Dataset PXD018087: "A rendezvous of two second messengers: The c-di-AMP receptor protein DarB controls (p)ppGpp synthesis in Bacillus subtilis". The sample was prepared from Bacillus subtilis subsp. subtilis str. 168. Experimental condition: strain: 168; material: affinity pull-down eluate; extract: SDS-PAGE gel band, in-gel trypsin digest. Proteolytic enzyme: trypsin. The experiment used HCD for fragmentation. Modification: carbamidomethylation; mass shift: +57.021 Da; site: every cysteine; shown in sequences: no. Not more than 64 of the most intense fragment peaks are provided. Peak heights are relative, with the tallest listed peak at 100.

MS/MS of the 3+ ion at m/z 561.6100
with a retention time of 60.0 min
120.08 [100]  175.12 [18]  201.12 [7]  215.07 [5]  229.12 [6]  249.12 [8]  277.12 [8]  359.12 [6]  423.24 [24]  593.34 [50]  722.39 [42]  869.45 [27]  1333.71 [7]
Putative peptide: VENDEQVFEGIFTR
Match confidence: probable, 90%
Precursor mass error: +8.0 ppm
Bonds covered: 6 of 13
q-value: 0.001
From protein: Cyclic di-AMP receptor B (darB, O31698)
Residues: 118-131
Species: Bacillus subtilis
Order taken from the database: V1-E2, N3-V7, G10-I11, F12-T13
Ions assigned:
mz,ion
120.08,immonium F
175.12,y1
201.12,a2
229.12,b2
249.12,int. FT
277.12,int. FE
359.12,int. END
423.24,y3
593.34,y5
722.39,y6
869.45,y7